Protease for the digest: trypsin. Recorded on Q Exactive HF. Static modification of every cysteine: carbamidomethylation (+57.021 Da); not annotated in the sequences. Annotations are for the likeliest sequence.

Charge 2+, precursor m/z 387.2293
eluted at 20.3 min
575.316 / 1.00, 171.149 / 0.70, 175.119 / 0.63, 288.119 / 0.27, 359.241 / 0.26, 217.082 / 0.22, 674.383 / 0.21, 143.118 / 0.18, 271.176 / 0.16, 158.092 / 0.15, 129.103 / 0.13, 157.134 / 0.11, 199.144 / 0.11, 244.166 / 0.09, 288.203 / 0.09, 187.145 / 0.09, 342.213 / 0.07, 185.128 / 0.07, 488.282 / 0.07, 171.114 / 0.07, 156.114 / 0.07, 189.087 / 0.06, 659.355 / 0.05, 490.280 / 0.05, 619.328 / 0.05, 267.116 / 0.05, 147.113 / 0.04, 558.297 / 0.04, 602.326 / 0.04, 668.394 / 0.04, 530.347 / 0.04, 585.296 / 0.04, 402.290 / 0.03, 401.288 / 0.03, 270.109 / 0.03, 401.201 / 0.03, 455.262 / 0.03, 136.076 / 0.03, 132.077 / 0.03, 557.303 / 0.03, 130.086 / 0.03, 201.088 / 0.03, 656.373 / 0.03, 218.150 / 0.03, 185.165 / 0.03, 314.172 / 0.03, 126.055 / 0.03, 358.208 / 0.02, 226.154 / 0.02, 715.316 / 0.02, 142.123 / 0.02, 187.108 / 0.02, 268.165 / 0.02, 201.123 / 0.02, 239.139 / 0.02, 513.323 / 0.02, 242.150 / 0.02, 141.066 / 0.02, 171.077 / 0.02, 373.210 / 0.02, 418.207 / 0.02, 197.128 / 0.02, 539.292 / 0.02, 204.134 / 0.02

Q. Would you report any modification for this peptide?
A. No.

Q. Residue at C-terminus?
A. Arginine, i.e. R.

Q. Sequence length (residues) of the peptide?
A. Residue count: 7.

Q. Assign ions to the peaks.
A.
| m/z | ion |
|---|---|
| 175.12 | y1 +R |
| 288.20 | y2 +I |
| 359.24 | y3 +A |
| 488.28 | y4 +E |
| 575.32 | y5 +S |
| 674.38 | y6 +V |
| 199.14 | b2 +VV |
| 158.09 | y1-NH3 |
| 271.18 | y2-NH3 |
| 342.21 | y3-NH3 |
| 557.30 | y5-H2O |
| 656.37 | y6-H2O |
| 268.17 | b3-H2O |
| 171.15 | a2 |
| 157.13 | int. AI-CO |
| 185.13 | int. AI |
| 187.11 | int. VS |
| 189.09 | int. SE-CO |
| 201.09 | int. EA |
| 217.08 | int. SE |
| 270.11 | int. SEA-H2O |
| 288.12 | int. SEA |
| 314.17 | int. EAI |
| 401.20 | int. SEAI |

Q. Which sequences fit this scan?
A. VVSEAIR
Confidence: 0.99

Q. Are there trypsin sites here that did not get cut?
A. None present.

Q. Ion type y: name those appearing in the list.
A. y1, y2, y3, y4, y5 and y6.